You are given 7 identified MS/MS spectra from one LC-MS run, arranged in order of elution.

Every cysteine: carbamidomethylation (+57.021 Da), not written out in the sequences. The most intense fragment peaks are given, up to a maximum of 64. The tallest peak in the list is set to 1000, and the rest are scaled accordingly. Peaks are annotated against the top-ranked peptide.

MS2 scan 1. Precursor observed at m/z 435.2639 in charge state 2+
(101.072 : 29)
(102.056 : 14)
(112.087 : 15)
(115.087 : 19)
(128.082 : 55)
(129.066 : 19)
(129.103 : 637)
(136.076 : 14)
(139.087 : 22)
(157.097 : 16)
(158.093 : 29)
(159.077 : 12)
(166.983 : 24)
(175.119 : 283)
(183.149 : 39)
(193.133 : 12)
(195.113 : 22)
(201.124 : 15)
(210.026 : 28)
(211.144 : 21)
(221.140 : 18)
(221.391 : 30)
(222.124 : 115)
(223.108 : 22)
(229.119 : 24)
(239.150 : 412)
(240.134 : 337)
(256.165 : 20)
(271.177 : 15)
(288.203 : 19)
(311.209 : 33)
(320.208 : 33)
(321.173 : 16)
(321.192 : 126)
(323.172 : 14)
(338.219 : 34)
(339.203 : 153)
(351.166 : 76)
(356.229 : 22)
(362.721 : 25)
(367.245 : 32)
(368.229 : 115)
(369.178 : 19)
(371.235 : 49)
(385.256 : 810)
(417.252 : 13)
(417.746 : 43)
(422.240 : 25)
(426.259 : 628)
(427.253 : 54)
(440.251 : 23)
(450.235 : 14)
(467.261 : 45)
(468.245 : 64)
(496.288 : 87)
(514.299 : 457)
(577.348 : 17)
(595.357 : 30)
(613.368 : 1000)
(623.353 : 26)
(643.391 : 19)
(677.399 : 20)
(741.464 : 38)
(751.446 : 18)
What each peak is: a1 = 101.072, E immonium = 102.056, R-NH3 immonium = 112.087, y1-NH3 = 158.093, y1 = 175.119, internal PL-CO = 183.149, internal VE-CO = 201.124, internal PL = 211.144, internal VE = 229.119, b2-H2O = 239.150, b2-NH3 = 240.134, y2-NH3 = 271.177, y2 = 288.203, b3-H2O = 338.219, b3-NH3 = 339.203, b3 = 356.229, y6-NH3++ = 362.721, y3-H2O = 367.245, y3-NH3 = 368.229, y6++ = 371.235, y3 = 385.256, precursor-H2O++ = 426.259, b4-H2O = 467.261, b4-NH3 = 468.245, y4-H2O = 496.288, y4 = 514.299, y5-H2O = 595.357, y5 = 613.368, b6-H2O = 677.399, y6 = 741.464
ID: QKVEPLR
Estimated confidence: near certain, 99%
Not ruled out: none found
PTMs: none
Chemical formula: C38H68N12O11
Calculated mass: 868.5131 Da
Error: +0.2 ppm
Observed mass: 868.513 Da

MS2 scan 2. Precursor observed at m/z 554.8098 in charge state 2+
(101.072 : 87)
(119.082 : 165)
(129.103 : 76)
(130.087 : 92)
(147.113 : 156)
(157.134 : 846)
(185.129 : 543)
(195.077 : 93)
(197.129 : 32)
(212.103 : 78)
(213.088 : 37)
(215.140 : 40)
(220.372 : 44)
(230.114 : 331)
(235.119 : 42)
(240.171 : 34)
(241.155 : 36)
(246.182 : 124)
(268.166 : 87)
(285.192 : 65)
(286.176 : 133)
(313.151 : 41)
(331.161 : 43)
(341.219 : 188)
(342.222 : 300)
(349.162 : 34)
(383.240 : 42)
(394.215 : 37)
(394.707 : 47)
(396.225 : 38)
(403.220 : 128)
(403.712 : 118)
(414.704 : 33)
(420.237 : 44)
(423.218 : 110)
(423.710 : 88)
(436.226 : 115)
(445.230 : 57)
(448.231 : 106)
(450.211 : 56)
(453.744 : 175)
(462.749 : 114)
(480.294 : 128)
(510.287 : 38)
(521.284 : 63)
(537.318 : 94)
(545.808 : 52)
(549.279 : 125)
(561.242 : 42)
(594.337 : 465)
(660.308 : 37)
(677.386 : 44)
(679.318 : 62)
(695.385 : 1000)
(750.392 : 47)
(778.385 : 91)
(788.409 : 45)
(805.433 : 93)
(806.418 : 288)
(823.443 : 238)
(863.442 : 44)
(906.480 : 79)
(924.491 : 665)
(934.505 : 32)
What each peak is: Q immonium = 101.072, y1-H2O = 129.103, y1-NH3 = 130.087, y1 = 147.113, a2 = 157.134, b2 = 185.129, internal LT-H2O = 197.129, internal GGP = 212.103, internal LT = 215.140, internal TQ = 230.114, internal PH = 235.119, y2 = 246.182, b3-H2O = 268.166, b3 = 286.176, internal TGGP = 313.151, internal TQT = 331.161, internal GGPH = 349.162, y3 = 383.240, b4-H2O = 396.225, y8-H2O++ = 403.220, y8-NH3++ = 403.712, b9-H2O++ = 423.218, b9-NH3++ = 423.710, y9-H2O++ = 453.744, y9++ = 462.749, y4 = 480.294, y10-H2O++ = 510.287, y5 = 537.318, precursor-H2O++ = 545.808, y6 = 594.337, y7 = 695.385, y8-H2O = 805.433, y8-NH3 = 806.418, y8 = 823.443, b9 = 863.442, y9-H2O = 906.480, y9 = 924.491
ID: ALTQTGGPHVK
Estimated confidence: near certain, 99%
Not ruled out: none found
PTMs: none
Chemical formula: C48H81N15O15
Calculated mass: 1107.6037 Da
Error: +1.3 ppm
Observed mass: 1107.605 Da

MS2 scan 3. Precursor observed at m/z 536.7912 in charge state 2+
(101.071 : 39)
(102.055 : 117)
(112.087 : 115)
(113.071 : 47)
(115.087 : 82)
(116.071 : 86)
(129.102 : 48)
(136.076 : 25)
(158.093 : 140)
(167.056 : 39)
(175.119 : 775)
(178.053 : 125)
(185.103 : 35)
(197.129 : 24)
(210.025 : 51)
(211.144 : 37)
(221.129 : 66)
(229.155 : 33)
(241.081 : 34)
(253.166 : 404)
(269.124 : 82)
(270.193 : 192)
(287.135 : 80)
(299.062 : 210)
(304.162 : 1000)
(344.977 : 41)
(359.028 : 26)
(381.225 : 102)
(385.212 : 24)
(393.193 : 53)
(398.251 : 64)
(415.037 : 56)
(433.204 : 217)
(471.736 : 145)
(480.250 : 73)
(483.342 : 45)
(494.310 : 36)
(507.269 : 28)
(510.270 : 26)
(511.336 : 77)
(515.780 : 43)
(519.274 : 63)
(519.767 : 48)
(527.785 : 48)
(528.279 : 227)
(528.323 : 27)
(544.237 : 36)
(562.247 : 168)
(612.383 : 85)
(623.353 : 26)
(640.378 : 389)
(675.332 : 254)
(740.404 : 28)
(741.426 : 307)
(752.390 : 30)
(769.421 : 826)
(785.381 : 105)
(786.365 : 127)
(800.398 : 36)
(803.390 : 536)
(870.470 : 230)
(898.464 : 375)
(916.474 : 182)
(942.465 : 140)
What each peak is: Q immonium = 101.071, E immonium = 102.055, R-NH3 immonium = 112.087, y1-NH3 = 158.093, y1 = 175.119, b2-NH3 = 253.166, b2 = 270.193, y2-NH3 = 287.135, y2 = 304.162, b3-NH3 = 381.225, b6++ = 385.212, y6-H2O++ = 393.193, b3 = 398.251, y3 = 433.204, y7-NH3++ = 471.736, y7++ = 480.250, a4 = 483.342, b4-NH3 = 494.310, b4 = 511.336, precursor-H2O++ = 527.785, precursor-NH3++ = 528.279, y4-H2O = 544.237, y4 = 562.247, a5 = 612.383, b5-NH3 = 623.353, b5 = 640.378, y5 = 675.332, a6 = 741.426, b6-NH3 = 752.390, b6 = 769.421, y6-H2O = 785.381, y6-NH3 = 786.365, y6 = 803.390, a7 = 870.470, b7 = 898.464, y7-NH3 = 942.465
ID: LRQLEEER
Estimated confidence: near certain, 99%
Not ruled out: none found
PTMs: none
Chemical formula: C44H77N15O16
Calculated mass: 1071.5673 Da
Error: +0.5 ppm
Observed mass: 1071.568 Da

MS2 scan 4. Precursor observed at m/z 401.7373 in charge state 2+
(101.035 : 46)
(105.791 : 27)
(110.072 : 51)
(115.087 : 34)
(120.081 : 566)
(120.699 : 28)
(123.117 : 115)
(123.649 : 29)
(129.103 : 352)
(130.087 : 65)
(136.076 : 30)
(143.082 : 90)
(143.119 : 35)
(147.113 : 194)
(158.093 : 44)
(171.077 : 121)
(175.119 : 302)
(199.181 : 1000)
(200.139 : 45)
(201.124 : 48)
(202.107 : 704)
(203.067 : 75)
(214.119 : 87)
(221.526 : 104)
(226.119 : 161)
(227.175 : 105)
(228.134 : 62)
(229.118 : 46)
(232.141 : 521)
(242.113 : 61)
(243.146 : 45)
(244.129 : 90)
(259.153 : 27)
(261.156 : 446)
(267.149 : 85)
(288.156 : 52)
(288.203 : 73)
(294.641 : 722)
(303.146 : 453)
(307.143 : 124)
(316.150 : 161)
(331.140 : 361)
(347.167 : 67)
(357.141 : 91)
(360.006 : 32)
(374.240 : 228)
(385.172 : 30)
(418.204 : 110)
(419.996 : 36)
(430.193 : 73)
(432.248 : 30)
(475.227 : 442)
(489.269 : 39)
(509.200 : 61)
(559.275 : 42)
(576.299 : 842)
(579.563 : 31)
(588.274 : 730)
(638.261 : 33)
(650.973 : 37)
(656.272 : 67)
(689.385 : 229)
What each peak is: y1-H2O = 129.103, y1-NH3 = 130.087, y1 = 147.113, a2 = 199.181, b2 = 227.175, y2-H2O = 243.146, y2-NH3 = 244.129, y2 = 261.156, internal ISD = 316.150, y3 = 374.240, internal SDIN = 430.193, y4 = 489.269, y5-NH3 = 559.275, y5 = 576.299, y6 = 689.385
ID: LISDINK
Estimated confidence: near certain, 99%
Not ruled out: none found
PTMs: none
Chemical formula: C35H63N9O12
Calculated mass: 801.4596 Da
Error: +0.5 ppm
Observed mass: 801.460 Da

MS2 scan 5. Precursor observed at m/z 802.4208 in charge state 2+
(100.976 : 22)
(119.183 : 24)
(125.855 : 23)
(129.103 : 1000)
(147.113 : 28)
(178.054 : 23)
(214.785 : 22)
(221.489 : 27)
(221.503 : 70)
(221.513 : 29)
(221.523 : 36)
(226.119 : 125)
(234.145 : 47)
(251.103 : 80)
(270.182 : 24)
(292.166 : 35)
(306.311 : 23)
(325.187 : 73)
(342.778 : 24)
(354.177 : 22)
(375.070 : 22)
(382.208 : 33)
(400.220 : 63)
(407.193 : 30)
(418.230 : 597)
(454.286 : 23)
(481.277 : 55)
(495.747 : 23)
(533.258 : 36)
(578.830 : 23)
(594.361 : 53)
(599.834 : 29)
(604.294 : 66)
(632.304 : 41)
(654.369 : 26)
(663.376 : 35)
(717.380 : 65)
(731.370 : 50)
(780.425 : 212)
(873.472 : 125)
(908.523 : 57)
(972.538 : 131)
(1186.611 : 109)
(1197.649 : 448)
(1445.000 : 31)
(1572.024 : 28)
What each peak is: y1-H2O = 129.103, y1 = 147.113, internal PQ = 226.119, y2 = 234.145, a2 = 251.103, internal GVI = 270.182, internal YK = 292.166, internal PQV = 325.187, internal PQVG = 382.208, y4-H2O = 400.220, b3 = 407.193, y4 = 418.230, internal PQVGV = 481.277, y5 = 533.258, internal PQVGVI = 594.361, y6 = 604.294, b5 = 632.304, y13-H2O++ = 654.369, y13++ = 663.376, y7 = 717.380, b6 = 731.370, y9 = 873.472, y10 = 972.538, b11 = 1186.611, y12 = 1197.649
ID: DYKPQVGVIADPSSK
Estimated confidence: near certain, 99%
Not ruled out: none found
PTMs: none
Chemical formula: C71H114N18O24
Calculated mass: 1602.8253 Da
Error: +1.1 ppm
Observed mass: 1602.827 Da

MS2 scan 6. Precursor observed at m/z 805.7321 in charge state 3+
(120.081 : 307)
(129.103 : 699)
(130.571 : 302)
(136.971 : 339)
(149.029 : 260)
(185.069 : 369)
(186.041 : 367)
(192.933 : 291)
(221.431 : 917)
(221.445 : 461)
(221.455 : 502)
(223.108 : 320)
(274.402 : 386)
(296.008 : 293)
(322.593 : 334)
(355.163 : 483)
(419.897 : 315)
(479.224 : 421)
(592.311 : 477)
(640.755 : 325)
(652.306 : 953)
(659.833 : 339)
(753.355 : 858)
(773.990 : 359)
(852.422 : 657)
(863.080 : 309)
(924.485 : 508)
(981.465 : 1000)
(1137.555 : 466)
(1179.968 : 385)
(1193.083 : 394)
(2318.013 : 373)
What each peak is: internal PEQ = 355.163, b5-NH3 = 479.224, b6-NH3 = 592.311, y5 = 652.306, y6 = 753.355, y7 = 852.422, b9 = 924.485, y8 = 981.465, y10 = 1137.555
ID: QGPVNLLSDPEQGVEVTGQYER
Estimated confidence: very likely, 90%
Not ruled out: none found
PTMs: none
Chemical formula: C103H163N29O38
Calculated mass: 2414.1714 Da
Error: +1.3 ppm
Observed mass: 2414.174 Da

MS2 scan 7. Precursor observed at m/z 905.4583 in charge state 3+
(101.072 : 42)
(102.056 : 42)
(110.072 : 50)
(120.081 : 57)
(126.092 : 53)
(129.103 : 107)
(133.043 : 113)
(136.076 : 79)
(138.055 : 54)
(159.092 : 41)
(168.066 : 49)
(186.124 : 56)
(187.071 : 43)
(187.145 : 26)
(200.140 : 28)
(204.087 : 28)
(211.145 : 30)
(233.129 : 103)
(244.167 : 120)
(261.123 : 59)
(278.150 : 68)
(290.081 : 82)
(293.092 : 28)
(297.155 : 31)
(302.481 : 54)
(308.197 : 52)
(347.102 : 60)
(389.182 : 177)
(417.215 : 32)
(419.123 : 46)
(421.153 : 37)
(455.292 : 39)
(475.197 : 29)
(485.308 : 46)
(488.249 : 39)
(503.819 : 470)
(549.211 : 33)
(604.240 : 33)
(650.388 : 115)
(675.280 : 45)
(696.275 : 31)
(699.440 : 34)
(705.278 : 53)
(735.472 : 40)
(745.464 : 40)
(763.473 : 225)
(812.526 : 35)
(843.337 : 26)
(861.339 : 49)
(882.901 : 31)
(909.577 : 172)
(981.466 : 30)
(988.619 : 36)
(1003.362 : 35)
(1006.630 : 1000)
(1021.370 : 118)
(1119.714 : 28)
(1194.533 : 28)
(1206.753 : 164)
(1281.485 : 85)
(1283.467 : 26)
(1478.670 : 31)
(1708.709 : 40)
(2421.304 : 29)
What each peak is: Q immonium = 101.072, E immonium = 102.056, y1-H2O = 129.103, C(cam) immonium = 133.043, Y immonium = 136.076, b2 = 186.124, internal GE = 187.071, internal LP = 211.145, internal PY-CO = 233.129, y2 = 244.167, internal PY = 261.123, internal CE = 290.081, internal LPP = 308.197, internal GEC = 347.102, internal PYQ = 389.182, internal CEE = 419.123, internal CPY = 421.153, y8++ = 455.292, b4 = 475.197, y4 = 485.308, internal PYQV = 488.249, y9++ = 503.819, internal CPYQ = 549.211, b5 = 604.240, internal PPLTIQ = 650.388, b6 = 675.280, b12-H2O++ = 696.275, y6 = 699.440, b12++ = 705.278, y7 = 812.526, b8-H2O = 843.337, b8 = 861.339, y8 = 909.577, y9-H2O = 988.619, b9-H2O = 1003.362, y9 = 1006.630, b9 = 1021.370, y10 = 1119.714, y11 = 1206.753, b11 = 1281.485
ID: GKCEEAGECPYQVSLPPLTIQLPK
Estimated confidence: near certain, 99%
Not ruled out: none found
PTMs: only the fixed ones
Chemical formula: C119H192N30O38S2
Calculated mass: 2713.3455 Da
Error: +2.8 ppm
Observed mass: 2713.353 Da

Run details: Biological source: Homo sapiens. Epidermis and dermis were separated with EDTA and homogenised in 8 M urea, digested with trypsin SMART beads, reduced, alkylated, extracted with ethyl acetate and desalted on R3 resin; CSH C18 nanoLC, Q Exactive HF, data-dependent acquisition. The digest was prepared with trypsin.